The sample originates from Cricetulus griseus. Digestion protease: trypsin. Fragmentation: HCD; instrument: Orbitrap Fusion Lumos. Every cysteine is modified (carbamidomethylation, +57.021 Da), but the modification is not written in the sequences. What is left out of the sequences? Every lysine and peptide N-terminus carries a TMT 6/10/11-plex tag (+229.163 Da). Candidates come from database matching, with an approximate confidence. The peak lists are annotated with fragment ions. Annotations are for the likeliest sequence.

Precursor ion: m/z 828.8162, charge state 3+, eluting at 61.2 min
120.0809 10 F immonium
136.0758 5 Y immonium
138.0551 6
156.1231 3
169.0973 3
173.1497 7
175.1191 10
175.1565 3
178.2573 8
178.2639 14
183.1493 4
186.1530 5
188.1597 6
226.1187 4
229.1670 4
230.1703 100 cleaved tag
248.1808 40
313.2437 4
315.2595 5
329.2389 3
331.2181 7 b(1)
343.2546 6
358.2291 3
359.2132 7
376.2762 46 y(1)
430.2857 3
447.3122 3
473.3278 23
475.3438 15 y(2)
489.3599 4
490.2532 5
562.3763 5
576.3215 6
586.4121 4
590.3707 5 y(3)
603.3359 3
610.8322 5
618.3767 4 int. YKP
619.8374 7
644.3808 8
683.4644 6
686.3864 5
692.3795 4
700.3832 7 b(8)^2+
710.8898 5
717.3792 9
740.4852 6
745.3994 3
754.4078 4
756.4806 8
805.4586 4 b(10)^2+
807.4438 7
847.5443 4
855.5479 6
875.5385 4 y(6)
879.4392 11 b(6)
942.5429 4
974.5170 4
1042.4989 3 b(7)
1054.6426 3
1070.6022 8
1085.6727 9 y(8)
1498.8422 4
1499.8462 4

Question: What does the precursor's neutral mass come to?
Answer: Mass (neutral) 2483.427 Da, computed as (m/z − 1.00728) × 3.

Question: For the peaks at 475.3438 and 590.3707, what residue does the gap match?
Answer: A residue mass of 115.0269, that of aspartate (D), matches the observed gap of 115.0269.

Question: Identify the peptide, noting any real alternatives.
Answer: TFNATDYKPIATIDVK (confidence 99%)
Probably mixed in: EMLNISGPPLK, 2+, precursor 828.99. Ions: y(2) 489.3599, b(2) 490.2532, y(3) 586.4121, b(3) 603.3359, y(4) 683.4644, b(4) 717.3792, y(5) 740.4852, b(7) 974.5170, y(8) 1054.6426